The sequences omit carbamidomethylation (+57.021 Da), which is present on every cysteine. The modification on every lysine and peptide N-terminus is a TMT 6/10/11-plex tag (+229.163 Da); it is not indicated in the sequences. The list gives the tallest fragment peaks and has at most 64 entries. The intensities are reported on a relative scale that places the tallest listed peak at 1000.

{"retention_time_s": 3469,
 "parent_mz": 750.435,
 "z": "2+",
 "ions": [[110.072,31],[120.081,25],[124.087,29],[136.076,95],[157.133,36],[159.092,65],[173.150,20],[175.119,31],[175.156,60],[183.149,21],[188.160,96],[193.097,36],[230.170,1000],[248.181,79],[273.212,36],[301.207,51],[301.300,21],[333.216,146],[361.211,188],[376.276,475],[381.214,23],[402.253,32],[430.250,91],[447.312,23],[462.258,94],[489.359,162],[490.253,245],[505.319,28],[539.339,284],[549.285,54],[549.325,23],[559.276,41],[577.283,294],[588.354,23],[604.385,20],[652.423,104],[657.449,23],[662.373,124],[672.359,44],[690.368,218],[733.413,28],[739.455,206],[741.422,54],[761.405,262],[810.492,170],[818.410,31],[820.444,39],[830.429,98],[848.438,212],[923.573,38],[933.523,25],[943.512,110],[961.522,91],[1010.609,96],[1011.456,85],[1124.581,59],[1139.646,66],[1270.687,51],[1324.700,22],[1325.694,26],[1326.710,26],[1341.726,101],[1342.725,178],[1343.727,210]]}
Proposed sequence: MESLASLYK - 99%
Elemental formula: C62[13C]8H116N12[15N]2O19S
Monoisotopic mass: 1498.8471 Da
Explained intensity: 73%
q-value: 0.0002
Stretches of unproven order: none
Labelled peaks: 230.170 intact tag; 376.276 y1; 577.283 b3; 539.339 y2; 761.405 b5; 490.253 b2; 690.368 b4; 848.438 b6; 739.455 y4; 361.211 b1; 810.492 y5; 333.216 a1; 662.373 a4; 943.512 b7-H2O; 652.423 y3; 830.429 b6-H2O; 1010.609 y7; 136.076 immonium Y; 462.258 a2; 961.522 b7; 1139.646 y8; 1124.581 b8; 549.285 a3; 741.422 precursor-H2O++; 672.359 b4-H2O; 559.276 b3-H2O; 820.444 a6; 923.573 y6; 733.413 a5; 933.523 a7

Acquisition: The peptides come from proteins digested with trypsin.